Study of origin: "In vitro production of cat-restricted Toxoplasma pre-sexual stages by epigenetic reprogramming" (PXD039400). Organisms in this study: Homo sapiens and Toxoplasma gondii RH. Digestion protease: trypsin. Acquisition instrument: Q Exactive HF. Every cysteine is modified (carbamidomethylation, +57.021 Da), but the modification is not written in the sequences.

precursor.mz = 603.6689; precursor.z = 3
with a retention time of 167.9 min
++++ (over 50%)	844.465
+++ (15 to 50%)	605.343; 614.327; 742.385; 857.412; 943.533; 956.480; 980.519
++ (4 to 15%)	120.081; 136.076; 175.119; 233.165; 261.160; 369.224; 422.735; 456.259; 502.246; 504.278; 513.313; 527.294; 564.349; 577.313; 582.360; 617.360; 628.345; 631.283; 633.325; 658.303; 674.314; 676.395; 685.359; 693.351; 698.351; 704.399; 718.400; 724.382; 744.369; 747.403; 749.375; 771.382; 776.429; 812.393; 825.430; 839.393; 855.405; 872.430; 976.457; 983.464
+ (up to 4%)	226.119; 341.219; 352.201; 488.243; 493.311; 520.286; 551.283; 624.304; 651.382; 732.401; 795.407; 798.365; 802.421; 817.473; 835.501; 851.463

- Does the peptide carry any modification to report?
  No modifications to list.

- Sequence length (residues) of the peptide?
  Its length is 19 residues.

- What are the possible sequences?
  QVLVAALSAVDGASASPPR - 0.99

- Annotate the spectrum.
  y1 175.119
b3 341.219
y3-NH3 352.201
y3 369.224
y4 456.259
b5-H2O 493.311
y5 527.294
b6-H2O 564.349
b6 582.360
y6 614.327
y7 685.359
y8 742.385
b9-H2O 835.501
y9 857.412
y10 956.480

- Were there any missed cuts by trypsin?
  None were missed.